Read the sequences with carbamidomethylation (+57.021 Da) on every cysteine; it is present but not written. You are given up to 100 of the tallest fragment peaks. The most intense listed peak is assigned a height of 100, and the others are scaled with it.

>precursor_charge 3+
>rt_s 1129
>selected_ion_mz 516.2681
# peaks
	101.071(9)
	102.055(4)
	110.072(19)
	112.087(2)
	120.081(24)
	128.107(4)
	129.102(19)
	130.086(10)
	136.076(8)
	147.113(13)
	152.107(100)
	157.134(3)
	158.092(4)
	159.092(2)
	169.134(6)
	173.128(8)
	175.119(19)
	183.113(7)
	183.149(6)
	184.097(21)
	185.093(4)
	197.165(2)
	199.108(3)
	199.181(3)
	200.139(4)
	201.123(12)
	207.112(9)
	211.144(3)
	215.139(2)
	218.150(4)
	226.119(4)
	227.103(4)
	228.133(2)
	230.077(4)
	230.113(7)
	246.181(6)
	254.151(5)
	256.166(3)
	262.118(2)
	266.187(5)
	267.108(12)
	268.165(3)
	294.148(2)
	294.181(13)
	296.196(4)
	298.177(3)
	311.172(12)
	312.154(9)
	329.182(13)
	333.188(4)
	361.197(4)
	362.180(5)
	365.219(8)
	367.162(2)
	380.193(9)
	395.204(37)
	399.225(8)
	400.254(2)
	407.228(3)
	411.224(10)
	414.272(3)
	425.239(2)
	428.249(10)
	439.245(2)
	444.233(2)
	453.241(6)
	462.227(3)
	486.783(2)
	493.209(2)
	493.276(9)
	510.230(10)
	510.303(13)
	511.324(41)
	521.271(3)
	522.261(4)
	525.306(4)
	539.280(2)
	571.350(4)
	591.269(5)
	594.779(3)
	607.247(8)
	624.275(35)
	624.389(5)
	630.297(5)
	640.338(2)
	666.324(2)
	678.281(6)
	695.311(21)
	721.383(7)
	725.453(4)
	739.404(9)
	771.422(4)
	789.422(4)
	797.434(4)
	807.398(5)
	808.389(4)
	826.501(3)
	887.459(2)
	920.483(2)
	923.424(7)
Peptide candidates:
1. VTQVK[Crotonyl]DLANDGYR (confidence 99%)
Error: +2.4 ppm; Share of listed intensity explained: 35%; Taxon: Escherichia coli; Observed mass: 1545.782 Da
Ion assignments:
101.071: imm Q
112.087: imm R-NH3
136.076: imm Y
158.092: y1-NH3
173.128: a2
175.119: y1
183.113: b2-H2O
201.123: b2
311.172: b3-H2O
312.154: b3-NH3
329.182: b3
361.197: b6-H2O²⁺
395.204: y3
400.254: a4
411.224: b4-NH3
425.239: internal K[Crotonyl]DL
428.249: b4
493.209: y4-NH3
510.230: y4
525.306: internal TQVK[Crotonyl]
539.280: internal QVK[Crotonyl]D
607.247: y5-NH3
624.275: y5
678.281: y6-NH3
695.311: y6
721.383: b6-H2O
739.404: b6
808.389: y7
923.424: y8

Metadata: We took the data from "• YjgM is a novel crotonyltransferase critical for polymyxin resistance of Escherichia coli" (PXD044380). This sample is of Escherichia coli origin. Recorded for this sample: material: whole-cell protein; genotype: wild type; extract: crotonyl-lysine peptide enrichment. The proteins had been digested by trypsin. Fragmentation: HCD; instrument: Q Exactive.